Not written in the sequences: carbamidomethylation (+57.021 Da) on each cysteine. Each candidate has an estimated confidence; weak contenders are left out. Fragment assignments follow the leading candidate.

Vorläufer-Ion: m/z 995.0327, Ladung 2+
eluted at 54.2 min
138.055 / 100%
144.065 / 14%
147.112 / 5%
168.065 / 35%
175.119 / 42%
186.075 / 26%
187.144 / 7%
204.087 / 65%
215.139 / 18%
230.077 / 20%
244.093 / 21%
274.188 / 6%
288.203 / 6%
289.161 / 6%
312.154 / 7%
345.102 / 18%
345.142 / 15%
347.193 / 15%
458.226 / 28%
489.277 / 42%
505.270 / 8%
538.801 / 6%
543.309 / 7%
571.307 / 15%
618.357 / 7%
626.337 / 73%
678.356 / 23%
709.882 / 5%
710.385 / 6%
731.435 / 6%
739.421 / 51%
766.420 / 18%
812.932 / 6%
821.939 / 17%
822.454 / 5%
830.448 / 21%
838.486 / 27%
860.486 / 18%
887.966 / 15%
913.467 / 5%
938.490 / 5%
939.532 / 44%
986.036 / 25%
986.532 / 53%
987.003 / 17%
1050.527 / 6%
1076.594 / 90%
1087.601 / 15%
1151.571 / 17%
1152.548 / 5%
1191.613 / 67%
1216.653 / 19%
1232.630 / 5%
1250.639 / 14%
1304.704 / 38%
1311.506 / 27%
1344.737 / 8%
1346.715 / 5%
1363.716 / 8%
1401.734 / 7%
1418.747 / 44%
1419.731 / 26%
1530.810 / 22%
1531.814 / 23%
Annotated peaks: 175.119 -> y1, 289.161 -> y2, 489.277 -> y4, 626.337 -> y5, 739.421 -> y6, 838.486 -> y7, 939.532 -> y8, 1076.594 -> y9, 538.801 -> y9^2, 1191.613 -> y10, 1304.704 -> y11, 1418.747 -> y12, 709.882 -> y12^2, 1531.814 -> y13, 766.420 -> y13^2, 830.448 -> y14^2, 887.966 -> y15^2, 938.490 -> y16^2, 215.139 -> b2, 458.226 -> b4, 571.307 -> b5, 913.467 -> b8, 1050.527 -> b9, 1151.571 -> b10, 1250.639 -> b11, 1363.716 -> b12, 1401.734 -> y12-17, 821.939 -> y14-17^2, 312.154 -> b3-18, 1232.630 -> b11-18, 187.144 -> a2, 986.036 -> precursor-18^2, 244.093 -> int(DQ), 345.142 -> int(TDQ), 710.385 -> y12^2 iso1, 986.532 -> precursor-18^2 iso1
Top candidate: LTDQLNLDHTVIHSINR
Chance of being right: 99%
Modified residues: none
Elemental formula: C85H141N27O28
Monoisotopic mass: 1988.0439 Da
Error: +3.5 ppm
Backbone bonds with an ion: 15 of 16
Protein: Aminopeptidase (DPMN_193970, A0A9D3Y1E4)
Neutral mass: 1988.051 Da

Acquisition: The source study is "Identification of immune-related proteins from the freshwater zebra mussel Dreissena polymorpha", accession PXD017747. The analysed material came from Dreissena polymorpha. The proteins were cleaved with trypsin. Run on Q Exactive HF.